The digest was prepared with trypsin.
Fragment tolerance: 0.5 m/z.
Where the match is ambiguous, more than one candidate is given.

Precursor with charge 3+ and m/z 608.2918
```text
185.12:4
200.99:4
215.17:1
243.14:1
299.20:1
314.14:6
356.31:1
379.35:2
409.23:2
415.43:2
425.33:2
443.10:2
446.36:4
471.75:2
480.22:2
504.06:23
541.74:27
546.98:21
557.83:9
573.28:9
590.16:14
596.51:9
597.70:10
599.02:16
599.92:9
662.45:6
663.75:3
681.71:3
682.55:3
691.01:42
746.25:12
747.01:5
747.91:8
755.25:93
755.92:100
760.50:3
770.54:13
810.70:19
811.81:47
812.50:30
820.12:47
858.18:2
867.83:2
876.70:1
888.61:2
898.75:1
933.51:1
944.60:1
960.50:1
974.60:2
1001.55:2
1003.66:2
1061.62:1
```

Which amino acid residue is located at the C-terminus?
Arginine, R.

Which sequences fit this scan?
AEIEGEMGDTHVGLQAR(+10) (99%)

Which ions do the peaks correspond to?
{"y1": 185.12, "b2": 200.99, "b3": 314.14, "b4": 443.10, "y8^2": 446.36, "y9^2 or y14^3": 504.06, "y15^3": 541.74, "y11^2": 597.70, "y12^2": 662.45, "b13^2": 663.75, "y13^2": 691.01, "y14-18^2": 746.25, "y14^2": 755.25, "b7": 760.50, "y15^2": 811.81, "b16^2": 820.12}

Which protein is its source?
Protein RecA (recA, A6QGI4), residues 152 to 168.

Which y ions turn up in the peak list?
y1, y8, y11, y12, y13, y14 and y15.

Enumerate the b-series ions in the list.
b2, b3, b4, b7, b13 and b16.